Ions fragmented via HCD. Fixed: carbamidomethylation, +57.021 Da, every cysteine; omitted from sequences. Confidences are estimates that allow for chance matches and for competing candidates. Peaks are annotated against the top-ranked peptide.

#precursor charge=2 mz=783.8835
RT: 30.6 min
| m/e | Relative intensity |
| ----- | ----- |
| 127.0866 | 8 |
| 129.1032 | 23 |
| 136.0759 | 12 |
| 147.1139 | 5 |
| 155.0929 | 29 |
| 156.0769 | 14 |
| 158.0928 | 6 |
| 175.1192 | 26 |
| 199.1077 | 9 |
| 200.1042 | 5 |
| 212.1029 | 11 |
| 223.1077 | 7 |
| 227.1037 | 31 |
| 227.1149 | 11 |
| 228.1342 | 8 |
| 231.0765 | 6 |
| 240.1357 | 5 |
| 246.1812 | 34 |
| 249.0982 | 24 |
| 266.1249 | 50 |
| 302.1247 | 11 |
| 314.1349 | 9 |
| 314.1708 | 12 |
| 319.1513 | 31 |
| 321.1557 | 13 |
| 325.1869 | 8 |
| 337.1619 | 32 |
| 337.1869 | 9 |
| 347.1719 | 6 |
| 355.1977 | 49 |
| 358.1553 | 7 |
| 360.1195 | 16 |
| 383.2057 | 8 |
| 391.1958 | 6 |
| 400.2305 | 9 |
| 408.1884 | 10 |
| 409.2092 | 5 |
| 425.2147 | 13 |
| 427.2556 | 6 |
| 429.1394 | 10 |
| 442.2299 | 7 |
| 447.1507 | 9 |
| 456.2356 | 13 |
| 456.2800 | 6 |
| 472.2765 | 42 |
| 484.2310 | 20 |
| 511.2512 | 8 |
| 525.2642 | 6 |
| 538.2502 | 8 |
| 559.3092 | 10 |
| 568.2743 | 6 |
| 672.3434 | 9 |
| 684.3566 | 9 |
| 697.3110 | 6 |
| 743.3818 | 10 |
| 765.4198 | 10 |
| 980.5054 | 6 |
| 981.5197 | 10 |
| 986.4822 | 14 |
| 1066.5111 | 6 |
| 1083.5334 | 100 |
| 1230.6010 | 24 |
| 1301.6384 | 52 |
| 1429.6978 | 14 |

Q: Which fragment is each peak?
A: 175.1192 = y1 +R, 400.2305 = y4 +PGA, 672.3434 = y7 +GQS, 743.3818 = y8 +A, 986.4822 = y10 +GW, 1083.5334 = y11 +P, 1230.6010 = y12 +F, 1301.6384 = y13 +A, 1429.6978 = y14 +Q, 266.1249 = b2 +HQ, 337.1619 = b3 +A, 484.2310 = b4 +F, 158.0928 = y1-NH3, 383.2057 = y4-NH3, 1066.5111 = y11-NH3, 249.0982 = b2-NH3, 319.1513 = b3-H2O, 456.2356 = a4, 200.1042 = int(QA), 347.1719 = int(QAF)

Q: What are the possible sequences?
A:
1) HQAFPGWAGQSPGAR [99%]

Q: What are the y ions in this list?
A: y1, y4, y7, y8, y10, y11, y12, y13 and y14.

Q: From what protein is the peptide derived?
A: Aldehyde dehydrogenase family 16 member A1 (ALDH16A1, Q8IZ83), residues 574 to 588.